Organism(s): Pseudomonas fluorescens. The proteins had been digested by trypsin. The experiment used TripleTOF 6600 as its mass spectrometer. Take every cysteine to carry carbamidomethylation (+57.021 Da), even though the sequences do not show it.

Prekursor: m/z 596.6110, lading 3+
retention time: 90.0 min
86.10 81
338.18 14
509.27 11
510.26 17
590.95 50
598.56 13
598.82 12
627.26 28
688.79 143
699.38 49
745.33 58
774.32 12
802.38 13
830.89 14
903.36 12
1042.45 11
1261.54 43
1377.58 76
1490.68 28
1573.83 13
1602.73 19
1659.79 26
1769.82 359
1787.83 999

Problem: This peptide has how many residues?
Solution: Residues: 14.

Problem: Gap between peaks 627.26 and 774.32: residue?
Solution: The distance between the peaks is 147.06, which fits the residue mass of phenylalanine (F), 147.07.

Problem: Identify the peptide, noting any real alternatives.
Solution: QGLLDAMREFCEYR
Confidence in the match: 99%
Other contenders: -

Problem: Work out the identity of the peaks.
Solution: 338.18 y2, 627.26 y4, 774.32 y5, 903.36 y6, 1261.54 y9, 688.79 y10 2+, 745.33 y11 2+, 1602.73 y12, 1659.79 y13, 1042.45 y7-NH3, 509.27 b5-H2O, 510.26 b5-NH3, 86.10 imm(L/I)

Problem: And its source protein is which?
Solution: DNA topoisomerase 4 subunit B (parE, A0A5E6MZV8), residues 289 to 302.

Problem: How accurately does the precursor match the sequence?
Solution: Theory gives m/z 596.6116; the error is then -1.1 ppm.

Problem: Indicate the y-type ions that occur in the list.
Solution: y2, y4, y5, y6, y9, y10, y11, y12 and y13.

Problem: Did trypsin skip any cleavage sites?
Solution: Yes; the enzyme missed 1, after R8.